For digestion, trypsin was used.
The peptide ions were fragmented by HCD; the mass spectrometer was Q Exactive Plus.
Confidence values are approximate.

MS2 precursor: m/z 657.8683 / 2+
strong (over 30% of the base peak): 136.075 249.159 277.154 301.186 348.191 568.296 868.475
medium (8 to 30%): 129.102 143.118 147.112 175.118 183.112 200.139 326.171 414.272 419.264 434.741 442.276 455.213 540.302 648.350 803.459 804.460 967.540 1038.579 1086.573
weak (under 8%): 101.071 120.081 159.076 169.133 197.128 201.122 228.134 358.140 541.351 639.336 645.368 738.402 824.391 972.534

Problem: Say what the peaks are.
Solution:
129.102 y(1)-H2O
136.075 Y immonium
147.112 y(1)
169.133 internal-VP-CO
197.128 internal-VP
249.159 a(2)
277.154 b(2)
301.186 y(3)
326.171 internal-PVE
348.191 b(3)
414.272 y(4)
434.741 y(8)++
455.213 internal-PVEE
568.296 internal-PVEEL
868.475 y(8)
967.540 y(9)
1038.579 y(10)

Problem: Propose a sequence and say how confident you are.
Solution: YIAVPVEELPGK [99%]

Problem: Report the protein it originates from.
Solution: Rhodanese domain-containing protein (Mp_6g00590, A0AAF6BM43), residues 278 to 289 (other genes whose proteins hold it: 1).

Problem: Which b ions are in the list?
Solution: b2 and b3.